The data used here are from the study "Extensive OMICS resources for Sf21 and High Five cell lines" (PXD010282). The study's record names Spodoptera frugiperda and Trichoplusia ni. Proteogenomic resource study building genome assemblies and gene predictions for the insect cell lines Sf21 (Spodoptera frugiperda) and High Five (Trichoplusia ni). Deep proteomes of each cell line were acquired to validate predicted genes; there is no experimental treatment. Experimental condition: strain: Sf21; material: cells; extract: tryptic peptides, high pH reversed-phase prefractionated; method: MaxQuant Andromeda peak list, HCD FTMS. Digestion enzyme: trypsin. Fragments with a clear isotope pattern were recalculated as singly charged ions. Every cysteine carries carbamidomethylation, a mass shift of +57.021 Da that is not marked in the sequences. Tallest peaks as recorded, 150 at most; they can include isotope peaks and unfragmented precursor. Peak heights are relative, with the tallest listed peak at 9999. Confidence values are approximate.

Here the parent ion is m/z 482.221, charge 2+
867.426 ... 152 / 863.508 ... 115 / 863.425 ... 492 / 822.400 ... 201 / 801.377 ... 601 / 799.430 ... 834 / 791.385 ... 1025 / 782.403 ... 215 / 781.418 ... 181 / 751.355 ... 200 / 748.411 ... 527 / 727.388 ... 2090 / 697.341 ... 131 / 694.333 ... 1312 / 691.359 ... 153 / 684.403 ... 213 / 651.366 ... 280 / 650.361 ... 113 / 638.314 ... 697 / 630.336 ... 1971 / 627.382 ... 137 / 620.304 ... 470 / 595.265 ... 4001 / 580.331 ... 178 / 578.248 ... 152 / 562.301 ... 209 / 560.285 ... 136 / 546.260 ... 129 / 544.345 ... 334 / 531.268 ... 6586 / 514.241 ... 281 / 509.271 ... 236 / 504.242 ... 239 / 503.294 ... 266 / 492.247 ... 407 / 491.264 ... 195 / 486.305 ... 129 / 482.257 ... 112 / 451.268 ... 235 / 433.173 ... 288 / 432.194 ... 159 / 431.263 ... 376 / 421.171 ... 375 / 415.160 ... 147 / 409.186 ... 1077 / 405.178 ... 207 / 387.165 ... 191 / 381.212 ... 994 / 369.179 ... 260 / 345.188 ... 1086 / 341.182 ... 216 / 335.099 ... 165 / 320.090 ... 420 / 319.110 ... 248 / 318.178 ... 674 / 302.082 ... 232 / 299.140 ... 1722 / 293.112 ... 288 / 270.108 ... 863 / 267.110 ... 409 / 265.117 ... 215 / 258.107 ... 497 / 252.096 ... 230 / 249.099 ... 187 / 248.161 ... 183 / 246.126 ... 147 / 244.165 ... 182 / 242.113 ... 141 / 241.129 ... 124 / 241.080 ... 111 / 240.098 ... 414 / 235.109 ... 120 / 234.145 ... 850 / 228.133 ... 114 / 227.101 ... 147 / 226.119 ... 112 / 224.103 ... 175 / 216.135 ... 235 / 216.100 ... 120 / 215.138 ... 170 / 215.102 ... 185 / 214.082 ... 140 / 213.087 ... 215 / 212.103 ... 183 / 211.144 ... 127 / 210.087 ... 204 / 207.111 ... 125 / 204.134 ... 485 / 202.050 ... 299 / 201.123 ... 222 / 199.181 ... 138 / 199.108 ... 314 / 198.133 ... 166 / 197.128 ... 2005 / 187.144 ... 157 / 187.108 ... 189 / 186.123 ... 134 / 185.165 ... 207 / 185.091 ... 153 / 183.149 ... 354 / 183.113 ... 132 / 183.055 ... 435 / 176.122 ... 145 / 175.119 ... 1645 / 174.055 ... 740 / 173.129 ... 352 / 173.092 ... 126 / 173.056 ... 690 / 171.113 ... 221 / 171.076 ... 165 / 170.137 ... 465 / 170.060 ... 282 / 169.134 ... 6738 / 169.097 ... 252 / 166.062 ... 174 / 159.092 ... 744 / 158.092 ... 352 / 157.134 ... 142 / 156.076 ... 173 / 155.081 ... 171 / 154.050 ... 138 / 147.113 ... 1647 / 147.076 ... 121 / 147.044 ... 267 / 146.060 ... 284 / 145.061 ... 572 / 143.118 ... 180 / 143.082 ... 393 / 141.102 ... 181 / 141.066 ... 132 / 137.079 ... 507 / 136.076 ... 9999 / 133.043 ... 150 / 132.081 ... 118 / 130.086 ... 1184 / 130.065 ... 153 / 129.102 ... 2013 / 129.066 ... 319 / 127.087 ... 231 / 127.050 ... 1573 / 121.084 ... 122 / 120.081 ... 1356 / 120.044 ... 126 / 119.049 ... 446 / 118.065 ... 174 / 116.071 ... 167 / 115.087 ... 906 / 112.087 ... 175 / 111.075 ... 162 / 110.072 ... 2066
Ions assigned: 175.119: y1 +R; 409.186: y3 +SM(ox); 595.265: y4 +W; 694.333: y5 +V; 791.385: y6 +P; 173.056: b2 +GD; 270.108: b3 +P; 369.179: b4 +V; 158.092: y1-NH3; 345.188: y3-CH4SO; 531.268: y4-CH4SO; 630.336: y5-CH4SO; 727.388: y6-CH4SO; 252.096: b3-H2O; 145.061: a2; 242.113: a3; 341.182: a4; 112.087: immonium R-NH3; 159.092: immonium W; 176.122: y1 isotope
Top hit: GDPVWSM(ox)R (confidence 99%)
Monoisotopic mass: 962.4280 Da
Explained intensity: 29%
Bonds covered: 5 of 7
Observed mass: 962.427 Da